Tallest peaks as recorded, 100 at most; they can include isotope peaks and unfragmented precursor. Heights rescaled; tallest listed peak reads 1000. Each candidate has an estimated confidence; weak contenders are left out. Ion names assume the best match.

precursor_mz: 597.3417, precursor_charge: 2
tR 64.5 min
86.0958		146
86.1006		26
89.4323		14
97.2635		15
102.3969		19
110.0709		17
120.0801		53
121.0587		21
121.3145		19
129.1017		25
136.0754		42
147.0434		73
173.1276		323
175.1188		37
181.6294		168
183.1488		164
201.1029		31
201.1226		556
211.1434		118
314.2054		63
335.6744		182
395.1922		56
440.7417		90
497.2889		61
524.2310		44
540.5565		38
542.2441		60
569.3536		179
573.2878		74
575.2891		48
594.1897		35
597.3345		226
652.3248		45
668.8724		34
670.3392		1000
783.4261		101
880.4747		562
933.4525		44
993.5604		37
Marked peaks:
573.2878	y(5)+
670.3392	y(6)+
335.6744	y(6)++
783.4261	y(7)+
880.4747	y(8)+
440.7417	y(8)++
993.5604	y(9)+
497.2889	y(9)++
201.1226	b(2)+
314.2054	b(3)+
129.1017	y(1)-H2O+
652.3248	y(6)-H2O+
173.1276	a(2)+
183.1488	internal-IP-CO
211.1434	internal-IP
395.1922	internal-PPAE
524.2310	internal-PPAEE
86.0958	imm. L/I
Candidate peptides:
- TVIPLPPAEEK: 0.99
Formula: C55H92N12O17; Calculated mass: 1192.6703 Da; Precursor mass error: -1.2 ppm; Explained intensity: 75%; Bond coverage: 5 of 10; Measured neutral mass: 1192.669 Da; Order not shown by the fragments: T1-V2, P7-K11

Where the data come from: Sample source (organism): Arabidopsis thaliana. The sample: genotype: DCS2 overexpression (YFP tag); treatment: immunoprecipitation bait DCS2 (YFP tag). Protease for the digest: trypsin. Instrument: Orbitrap Fusion (fragmentation by HCD).